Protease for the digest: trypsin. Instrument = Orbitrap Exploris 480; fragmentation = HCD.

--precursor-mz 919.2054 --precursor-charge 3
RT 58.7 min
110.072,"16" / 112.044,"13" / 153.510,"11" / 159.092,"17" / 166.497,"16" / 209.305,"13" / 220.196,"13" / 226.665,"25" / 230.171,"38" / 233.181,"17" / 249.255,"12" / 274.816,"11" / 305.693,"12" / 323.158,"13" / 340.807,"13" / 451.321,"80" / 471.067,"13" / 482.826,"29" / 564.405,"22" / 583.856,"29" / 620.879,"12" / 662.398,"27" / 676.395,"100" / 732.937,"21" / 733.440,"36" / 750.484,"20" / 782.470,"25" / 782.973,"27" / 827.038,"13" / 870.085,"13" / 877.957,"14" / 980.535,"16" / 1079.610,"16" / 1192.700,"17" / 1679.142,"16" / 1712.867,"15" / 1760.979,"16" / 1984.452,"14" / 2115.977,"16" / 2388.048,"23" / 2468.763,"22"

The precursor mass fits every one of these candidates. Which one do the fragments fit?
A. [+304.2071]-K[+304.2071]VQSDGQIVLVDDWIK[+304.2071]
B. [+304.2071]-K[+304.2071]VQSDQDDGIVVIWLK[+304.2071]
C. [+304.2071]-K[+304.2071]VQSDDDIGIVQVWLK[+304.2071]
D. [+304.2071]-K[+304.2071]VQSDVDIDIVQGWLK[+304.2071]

Option A. Looking at matched b and y ions, we get 11 for A, 5 for B, 5 for C and 5 for D.

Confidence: 99%
Annotation: 451.321 (y1 +K[+304.2071]), 564.405 (y2 +I), 750.484 (y3 +W), 980.535 (y5 +DD), 1079.610 (y6 +V), 1192.700 (y7 +L), 482.826 (b3^2 +[+304.2071]-K[+304.2071]VQ), 583.856 (b5^2 +SD), 676.395 (b7^2 +GQ), 732.937 (b8^2 +I), 782.470 (b9^2 +V), 159.092 (imm. W), 733.440 (b8^2 isotope), 782.973 (b9^2 isotope)